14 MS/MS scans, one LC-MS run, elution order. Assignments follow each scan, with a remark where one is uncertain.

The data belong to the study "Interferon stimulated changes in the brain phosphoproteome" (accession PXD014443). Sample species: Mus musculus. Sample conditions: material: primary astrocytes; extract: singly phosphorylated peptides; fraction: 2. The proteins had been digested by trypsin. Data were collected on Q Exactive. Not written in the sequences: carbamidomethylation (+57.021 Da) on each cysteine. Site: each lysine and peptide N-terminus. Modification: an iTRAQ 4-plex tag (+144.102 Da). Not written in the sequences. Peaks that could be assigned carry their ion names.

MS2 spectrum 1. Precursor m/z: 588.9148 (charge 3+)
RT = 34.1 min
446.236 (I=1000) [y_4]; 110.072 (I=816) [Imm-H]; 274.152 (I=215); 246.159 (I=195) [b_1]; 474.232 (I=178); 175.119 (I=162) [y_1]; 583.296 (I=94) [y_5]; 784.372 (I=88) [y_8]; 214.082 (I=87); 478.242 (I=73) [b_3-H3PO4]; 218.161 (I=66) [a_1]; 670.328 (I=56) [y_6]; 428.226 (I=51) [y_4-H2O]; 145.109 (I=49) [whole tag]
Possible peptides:
1. TYS(ph)SSGSSGGSHPSSR, probability 45%
2. TYSSS(ph)GSSGGSHPSSR, probability 10%
3. TYSS(ph)SGSSGGSHPSSR, probability 10%
4. TYSSSGSS(ph)GGSHPSSR, probability 10%

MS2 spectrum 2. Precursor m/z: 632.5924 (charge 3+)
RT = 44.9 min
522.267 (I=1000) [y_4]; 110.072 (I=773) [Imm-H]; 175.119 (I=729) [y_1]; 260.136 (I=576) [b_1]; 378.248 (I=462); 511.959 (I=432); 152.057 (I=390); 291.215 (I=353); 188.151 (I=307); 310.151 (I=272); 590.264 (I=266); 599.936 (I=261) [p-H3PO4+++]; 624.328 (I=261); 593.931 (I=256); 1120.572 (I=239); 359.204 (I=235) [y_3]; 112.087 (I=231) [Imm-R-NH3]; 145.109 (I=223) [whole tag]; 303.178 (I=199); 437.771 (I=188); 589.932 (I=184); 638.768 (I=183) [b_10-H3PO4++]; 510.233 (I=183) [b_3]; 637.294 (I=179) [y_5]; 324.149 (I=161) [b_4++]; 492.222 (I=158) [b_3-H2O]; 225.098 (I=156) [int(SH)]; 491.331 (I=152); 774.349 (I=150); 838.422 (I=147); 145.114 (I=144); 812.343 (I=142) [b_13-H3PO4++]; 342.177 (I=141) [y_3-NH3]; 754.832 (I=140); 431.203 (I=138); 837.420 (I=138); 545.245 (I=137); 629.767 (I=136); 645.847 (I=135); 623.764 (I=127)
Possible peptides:
1. DYSHS(ph)SSRDDYPSR, probability 55%
2. DYSHSSS(ph)RDDYPSR, probability 20%
3. DYSHSS(ph)SRDDYPSR, probability 20%
Probable co-eluting peptide: DGNNTQLSK (2+, m/z 632.84): y_1 291.215, y_2 378.248, b_3 431.203, y_3 491.331, b_4 545.245, b_6 774.349

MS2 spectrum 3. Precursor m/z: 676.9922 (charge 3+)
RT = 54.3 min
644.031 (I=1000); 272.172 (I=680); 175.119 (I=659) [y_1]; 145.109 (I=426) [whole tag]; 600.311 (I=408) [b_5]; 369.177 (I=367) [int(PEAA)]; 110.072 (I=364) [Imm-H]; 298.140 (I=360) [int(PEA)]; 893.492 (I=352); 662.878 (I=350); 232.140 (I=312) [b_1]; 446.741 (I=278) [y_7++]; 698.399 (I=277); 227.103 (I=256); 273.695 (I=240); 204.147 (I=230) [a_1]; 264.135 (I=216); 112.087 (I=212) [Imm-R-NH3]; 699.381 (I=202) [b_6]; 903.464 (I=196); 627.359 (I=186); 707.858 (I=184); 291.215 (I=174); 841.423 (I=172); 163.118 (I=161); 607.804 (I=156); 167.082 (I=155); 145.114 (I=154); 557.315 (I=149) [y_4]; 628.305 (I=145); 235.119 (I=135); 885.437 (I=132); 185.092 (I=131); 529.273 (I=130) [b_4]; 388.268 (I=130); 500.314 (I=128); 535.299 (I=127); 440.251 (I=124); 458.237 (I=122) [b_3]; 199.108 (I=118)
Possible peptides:
1. SPEAAVPSSS(ph)PHTPRER, probability 60%
2. SPEAAVPS(ph)SSPHTPRER, probability 15%
3. SPEAAVPSS(ph)SPHTPRER, probability 15%
Taxon: Mus musculus

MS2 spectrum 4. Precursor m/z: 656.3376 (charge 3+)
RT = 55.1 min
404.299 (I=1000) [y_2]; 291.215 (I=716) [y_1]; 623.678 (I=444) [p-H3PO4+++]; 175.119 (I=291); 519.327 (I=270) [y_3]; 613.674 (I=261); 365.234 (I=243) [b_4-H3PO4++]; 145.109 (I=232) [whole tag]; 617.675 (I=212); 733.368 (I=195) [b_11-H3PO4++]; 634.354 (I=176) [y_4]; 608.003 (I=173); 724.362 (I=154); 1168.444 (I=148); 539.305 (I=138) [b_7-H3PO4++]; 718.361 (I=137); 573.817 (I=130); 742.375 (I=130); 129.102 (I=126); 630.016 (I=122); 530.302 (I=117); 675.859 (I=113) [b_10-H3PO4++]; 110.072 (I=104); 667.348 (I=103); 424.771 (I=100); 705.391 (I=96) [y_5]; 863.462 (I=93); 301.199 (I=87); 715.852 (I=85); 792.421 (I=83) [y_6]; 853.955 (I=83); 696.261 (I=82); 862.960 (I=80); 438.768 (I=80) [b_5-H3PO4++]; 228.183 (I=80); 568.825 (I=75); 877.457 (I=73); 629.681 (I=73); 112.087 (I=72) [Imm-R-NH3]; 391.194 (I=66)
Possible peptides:
1. RKSS(ph)FSNSADDIK, probability 70%
2. RKS(ph)SFSNSADDIK, probability 30%
Taxon: Mus musculus

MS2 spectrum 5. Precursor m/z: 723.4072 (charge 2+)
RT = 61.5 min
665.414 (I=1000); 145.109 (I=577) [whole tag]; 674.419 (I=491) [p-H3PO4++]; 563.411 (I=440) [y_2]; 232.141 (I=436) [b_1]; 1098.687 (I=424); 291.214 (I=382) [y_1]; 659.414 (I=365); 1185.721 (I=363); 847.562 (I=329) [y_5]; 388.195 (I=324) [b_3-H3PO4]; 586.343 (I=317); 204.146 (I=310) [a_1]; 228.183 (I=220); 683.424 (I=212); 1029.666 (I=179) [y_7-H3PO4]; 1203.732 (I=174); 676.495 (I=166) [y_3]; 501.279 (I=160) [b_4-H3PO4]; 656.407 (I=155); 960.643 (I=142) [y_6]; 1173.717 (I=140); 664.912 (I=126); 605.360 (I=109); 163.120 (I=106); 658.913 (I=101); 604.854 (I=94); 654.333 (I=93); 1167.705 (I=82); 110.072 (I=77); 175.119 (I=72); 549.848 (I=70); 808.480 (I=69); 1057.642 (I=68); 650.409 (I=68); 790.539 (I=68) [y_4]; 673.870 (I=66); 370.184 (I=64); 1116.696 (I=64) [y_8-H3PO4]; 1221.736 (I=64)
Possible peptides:
1. SSS(ph)LGNLKK, probability 90%
2. SS(ph)SLGNLKK, probability 10%
Precursor mass error: -1.2 ppm
Intensity explained: 46%
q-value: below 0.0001
Taxon: Mus musculus
Residues whose order the peaks leave open: S2-S3

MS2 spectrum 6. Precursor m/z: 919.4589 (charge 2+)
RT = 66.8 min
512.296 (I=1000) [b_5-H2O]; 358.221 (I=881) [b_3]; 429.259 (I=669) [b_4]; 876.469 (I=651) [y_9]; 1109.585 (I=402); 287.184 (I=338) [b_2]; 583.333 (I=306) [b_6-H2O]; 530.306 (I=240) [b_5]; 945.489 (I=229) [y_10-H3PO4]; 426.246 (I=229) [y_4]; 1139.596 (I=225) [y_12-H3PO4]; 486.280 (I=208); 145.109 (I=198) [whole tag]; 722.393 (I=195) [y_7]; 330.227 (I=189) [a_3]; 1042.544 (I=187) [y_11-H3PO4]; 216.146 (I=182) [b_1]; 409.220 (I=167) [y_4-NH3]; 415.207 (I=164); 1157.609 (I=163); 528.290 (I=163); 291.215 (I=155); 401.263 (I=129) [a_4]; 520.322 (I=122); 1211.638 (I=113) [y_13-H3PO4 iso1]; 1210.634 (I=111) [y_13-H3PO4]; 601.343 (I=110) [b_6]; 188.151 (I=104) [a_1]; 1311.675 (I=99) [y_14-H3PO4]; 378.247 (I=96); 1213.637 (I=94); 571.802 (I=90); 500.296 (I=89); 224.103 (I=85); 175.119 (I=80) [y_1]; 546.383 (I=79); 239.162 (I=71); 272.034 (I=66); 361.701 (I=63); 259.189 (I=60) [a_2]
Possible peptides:
1. AAAATAPPS(ph)PGPAQPGPR, probability 99%
Precursor mass error: +1.5 ppm
Intensity explained: 76%
Taxon: Mus musculus
Residues whose order the peaks leave open: P7-S9, P10-G11, P12-Q14, P15-P17

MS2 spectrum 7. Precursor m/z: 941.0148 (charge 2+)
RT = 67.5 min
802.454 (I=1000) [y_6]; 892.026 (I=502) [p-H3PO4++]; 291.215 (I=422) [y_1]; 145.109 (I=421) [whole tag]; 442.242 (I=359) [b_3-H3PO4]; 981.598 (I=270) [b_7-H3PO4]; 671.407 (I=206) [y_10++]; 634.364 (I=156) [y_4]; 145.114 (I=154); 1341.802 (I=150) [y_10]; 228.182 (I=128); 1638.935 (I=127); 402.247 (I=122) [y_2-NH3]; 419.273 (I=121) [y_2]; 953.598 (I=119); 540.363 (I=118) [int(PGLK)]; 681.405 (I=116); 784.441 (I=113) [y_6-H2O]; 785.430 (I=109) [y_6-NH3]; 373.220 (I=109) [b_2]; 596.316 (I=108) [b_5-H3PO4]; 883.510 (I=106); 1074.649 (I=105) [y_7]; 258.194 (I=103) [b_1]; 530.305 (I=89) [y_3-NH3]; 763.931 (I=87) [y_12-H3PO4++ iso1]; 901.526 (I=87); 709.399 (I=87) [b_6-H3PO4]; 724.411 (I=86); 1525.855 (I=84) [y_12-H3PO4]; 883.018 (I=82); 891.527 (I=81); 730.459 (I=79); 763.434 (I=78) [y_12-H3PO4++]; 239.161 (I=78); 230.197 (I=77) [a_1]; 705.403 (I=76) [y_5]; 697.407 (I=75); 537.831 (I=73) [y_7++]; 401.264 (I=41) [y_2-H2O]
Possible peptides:
1. IDS(ph)PGLKPASQQK, probability 99%
Precursor mass error: +0.9 ppm
Intensity explained: 80%
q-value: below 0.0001
Taxon: Mus musculus
Residues whose order the peaks leave open: P4-L6, S10-Q11

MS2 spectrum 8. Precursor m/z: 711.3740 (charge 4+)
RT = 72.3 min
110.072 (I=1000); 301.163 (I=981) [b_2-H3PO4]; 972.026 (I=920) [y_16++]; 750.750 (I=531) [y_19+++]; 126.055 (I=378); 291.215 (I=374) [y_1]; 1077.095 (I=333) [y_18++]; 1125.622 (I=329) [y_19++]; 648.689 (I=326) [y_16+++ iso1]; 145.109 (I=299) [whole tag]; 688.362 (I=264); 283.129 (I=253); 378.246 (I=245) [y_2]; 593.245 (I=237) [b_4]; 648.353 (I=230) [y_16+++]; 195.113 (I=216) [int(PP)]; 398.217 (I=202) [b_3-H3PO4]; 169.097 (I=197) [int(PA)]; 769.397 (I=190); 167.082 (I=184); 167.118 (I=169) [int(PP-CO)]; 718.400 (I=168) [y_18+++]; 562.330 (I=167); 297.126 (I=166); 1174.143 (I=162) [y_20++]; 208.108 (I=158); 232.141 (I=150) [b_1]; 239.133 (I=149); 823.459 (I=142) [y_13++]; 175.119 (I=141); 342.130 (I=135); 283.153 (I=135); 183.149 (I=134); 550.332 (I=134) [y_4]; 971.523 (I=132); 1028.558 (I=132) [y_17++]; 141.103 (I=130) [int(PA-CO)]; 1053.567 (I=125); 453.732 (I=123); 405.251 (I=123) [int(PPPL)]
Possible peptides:
1. SS(ph)PPPPLPAEERPGTKGPETASK, probability 98%
Precursor mass error: +1.0 ppm
Intensity explained: 64%
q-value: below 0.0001
Taxon: Mus musculus
Residues whose order the peaks leave open: S2-P3, P8-E10, E11-E19, T20-A21

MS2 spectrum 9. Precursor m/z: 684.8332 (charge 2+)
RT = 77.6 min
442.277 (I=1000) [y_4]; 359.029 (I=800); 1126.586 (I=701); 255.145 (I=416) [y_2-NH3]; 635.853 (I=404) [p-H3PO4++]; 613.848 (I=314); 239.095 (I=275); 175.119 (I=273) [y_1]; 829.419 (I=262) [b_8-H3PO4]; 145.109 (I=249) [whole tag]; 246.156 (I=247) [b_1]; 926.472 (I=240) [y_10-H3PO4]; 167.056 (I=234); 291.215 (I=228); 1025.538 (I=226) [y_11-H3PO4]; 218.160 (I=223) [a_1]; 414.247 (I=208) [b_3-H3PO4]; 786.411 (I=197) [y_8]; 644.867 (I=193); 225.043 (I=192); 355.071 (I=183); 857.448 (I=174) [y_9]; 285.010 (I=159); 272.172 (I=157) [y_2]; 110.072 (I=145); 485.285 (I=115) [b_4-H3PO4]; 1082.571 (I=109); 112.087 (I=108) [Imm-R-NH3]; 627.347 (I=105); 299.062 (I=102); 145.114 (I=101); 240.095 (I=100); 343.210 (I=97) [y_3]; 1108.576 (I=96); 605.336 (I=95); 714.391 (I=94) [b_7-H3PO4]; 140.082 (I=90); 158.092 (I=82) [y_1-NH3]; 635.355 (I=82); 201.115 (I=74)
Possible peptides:
1. TVS(ph)ASAADVAPR, probability 99%
Precursor mass error: -3.6 ppm
Intensity explained: 52%
Taxon: Mus musculus
Residues whose order the peaks leave open: V2-S3, S5-D8

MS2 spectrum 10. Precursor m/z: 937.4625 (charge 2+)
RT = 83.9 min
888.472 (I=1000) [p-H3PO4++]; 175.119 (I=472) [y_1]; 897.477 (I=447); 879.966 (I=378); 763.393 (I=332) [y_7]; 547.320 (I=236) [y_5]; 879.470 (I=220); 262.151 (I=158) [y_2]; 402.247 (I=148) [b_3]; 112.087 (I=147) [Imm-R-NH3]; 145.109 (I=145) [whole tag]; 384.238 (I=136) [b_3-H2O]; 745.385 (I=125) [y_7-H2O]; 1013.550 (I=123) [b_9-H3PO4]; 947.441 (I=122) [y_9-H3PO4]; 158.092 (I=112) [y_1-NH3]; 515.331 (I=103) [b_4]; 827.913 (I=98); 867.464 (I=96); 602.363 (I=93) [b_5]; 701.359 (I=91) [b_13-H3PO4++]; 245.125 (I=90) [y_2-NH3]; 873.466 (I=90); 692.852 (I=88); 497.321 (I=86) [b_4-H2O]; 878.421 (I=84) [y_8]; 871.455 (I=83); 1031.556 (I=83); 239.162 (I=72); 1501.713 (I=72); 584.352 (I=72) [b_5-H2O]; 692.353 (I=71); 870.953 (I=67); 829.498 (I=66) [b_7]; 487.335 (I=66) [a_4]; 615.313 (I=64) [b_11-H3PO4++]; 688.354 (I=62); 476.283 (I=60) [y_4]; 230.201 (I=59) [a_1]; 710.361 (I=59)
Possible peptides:
1. LGSLSARS(ph)DSEATISR, probability 85%
2. LGSLSARSDS(ph)EATISR, probability 15%
Precursor mass error: +2.1 ppm
Intensity explained: 68%
Taxon: Mus musculus
Residues whose order the peaks leave open: L1-S3, A6-R7, S10-E11, T13-I14

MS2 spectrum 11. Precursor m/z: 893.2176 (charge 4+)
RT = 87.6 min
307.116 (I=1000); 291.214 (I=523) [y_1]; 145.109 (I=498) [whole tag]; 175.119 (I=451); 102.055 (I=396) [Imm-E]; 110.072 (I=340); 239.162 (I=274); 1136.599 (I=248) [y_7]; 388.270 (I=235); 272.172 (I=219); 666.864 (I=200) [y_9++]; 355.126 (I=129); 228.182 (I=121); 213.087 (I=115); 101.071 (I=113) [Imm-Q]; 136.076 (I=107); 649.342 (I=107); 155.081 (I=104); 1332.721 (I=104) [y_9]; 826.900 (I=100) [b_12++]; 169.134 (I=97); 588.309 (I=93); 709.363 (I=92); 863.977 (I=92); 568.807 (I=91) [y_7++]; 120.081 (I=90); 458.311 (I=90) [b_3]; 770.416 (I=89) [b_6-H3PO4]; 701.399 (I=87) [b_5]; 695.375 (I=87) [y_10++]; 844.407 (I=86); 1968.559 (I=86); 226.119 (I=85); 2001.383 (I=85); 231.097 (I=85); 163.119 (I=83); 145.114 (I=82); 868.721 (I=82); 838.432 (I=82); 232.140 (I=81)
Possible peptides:
1. LTVENS(ph)PKQETGITEGQGPVGEEEEKK, probability 85%
Precursor mass error: +11.6 ppm
Intensity explained: 37%
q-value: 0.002
Taxon: Mus musculus
Residues whose order the peaks leave open: L1-V3, E4-N5, S6-G12, I13-Q17, P19-V20, G21-K26

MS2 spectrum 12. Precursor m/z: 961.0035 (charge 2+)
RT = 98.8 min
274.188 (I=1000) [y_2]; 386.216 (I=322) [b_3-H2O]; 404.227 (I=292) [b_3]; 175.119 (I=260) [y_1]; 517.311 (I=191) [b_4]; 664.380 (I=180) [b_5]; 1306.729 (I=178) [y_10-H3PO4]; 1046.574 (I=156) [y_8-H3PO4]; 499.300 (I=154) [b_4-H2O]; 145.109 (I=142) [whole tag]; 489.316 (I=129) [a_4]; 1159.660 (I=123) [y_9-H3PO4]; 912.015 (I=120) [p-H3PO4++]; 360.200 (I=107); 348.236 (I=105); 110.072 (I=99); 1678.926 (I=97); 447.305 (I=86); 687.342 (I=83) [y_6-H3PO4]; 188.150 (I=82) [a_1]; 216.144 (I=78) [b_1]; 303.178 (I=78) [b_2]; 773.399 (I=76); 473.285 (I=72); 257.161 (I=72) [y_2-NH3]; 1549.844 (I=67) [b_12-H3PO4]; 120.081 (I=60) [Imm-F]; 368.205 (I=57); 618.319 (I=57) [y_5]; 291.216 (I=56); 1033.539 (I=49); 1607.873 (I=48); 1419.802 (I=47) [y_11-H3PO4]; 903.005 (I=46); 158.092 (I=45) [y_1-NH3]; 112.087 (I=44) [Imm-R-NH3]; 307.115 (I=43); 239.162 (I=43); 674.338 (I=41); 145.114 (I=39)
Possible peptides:
1. ASTIFLSKS(ph)QTDVR, probability 85%
2. ASTIFLS(ph)KSQTDVR, probability 5%
Precursor mass error: -1.9 ppm
Intensity explained: 79%
Residues whose order the peaks leave open: L6-S9, Q10-D12

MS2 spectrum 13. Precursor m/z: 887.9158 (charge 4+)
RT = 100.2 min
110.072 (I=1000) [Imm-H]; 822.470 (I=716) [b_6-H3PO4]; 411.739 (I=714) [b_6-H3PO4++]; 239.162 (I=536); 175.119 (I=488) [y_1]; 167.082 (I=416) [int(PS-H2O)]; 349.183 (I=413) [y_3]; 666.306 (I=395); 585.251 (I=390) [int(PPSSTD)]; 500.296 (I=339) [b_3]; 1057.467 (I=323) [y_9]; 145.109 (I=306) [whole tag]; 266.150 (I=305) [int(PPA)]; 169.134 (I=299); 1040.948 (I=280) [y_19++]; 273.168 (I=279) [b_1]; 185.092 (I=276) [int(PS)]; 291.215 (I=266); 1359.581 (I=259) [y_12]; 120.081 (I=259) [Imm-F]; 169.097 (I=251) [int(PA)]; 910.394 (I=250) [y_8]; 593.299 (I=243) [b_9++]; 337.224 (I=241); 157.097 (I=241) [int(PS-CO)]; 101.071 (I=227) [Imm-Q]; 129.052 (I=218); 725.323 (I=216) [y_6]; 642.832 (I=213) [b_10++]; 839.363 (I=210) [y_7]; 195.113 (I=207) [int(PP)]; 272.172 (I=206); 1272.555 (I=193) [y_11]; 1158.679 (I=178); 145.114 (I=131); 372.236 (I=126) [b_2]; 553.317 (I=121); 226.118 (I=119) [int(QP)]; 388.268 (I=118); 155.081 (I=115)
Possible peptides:
1. QVQPRS(ph)PPAVPSPPSSTDHSSQFANFNDSSR, probability 99%
Precursor mass error: +2.9 ppm
Intensity explained: 77%
Taxon: Mus musculus
Residues whose order the peaks leave open: P4-A9, P11-S12, P13-H19, S21-Q22, F26-D28

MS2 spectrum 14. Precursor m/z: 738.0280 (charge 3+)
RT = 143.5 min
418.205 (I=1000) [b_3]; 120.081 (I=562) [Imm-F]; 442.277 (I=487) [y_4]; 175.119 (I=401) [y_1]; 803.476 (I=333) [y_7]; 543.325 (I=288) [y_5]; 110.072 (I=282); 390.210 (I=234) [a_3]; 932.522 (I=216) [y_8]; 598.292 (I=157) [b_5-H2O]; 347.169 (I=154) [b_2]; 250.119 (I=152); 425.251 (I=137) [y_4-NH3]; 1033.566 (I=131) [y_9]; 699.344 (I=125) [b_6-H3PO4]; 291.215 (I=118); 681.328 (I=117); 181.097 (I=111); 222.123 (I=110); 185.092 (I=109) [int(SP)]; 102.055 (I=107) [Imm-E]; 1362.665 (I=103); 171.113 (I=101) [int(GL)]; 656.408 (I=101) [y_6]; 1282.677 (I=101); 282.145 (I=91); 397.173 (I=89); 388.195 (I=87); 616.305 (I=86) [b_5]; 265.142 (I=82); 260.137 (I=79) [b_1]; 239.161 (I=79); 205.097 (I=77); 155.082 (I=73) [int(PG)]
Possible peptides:
1. DSAPTT(ph)PTSPTEFLTPGLR, probability 55%
2. DSAPTTPTS(ph)PTEFLTPGLR, probability 35%
3. DSAPTTPT(ph)SPTEFLTPGLR, probability 5%
Taxon: Mus musculus